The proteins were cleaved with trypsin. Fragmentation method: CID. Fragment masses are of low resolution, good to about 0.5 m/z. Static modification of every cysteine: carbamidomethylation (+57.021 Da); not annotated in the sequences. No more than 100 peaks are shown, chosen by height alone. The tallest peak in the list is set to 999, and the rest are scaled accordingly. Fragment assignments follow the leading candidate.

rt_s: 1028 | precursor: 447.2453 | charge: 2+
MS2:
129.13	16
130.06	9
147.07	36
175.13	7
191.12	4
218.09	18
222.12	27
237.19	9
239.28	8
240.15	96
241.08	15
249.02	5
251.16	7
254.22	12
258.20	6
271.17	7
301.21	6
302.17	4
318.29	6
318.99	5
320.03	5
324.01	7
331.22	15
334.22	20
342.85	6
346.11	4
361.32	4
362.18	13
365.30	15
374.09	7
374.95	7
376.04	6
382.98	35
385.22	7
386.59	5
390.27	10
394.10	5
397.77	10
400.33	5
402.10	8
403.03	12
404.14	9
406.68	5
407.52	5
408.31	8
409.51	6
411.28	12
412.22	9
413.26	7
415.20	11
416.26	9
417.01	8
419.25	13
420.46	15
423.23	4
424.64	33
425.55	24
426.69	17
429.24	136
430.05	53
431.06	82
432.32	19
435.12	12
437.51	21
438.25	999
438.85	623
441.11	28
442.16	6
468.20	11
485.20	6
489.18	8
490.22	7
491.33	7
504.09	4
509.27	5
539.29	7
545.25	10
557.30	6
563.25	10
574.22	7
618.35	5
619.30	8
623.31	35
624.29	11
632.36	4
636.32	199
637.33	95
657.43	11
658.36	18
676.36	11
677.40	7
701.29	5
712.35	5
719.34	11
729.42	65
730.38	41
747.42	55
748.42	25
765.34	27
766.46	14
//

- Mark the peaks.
  y(1) +Q 147.07; y(6) 636.32; y(7)++ +K 382.98; b(2)-H2O 240.15; b(7)-H2O 729.42; precursor-H2O++ 438.25; y(6) 13C 637.33

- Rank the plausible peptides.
  EKPAHLAQ
Match probability: 99%

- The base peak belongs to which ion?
  At m/z 438.25 the ion is precursor-H2O++, which denotes the whole peptide after loss of water.

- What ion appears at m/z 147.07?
  Ion y(1) is the peak at m/z 147.07: the last residue (Q), charge 1+.

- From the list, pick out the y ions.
  y1, y6 and y7.

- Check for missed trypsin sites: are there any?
  No, none.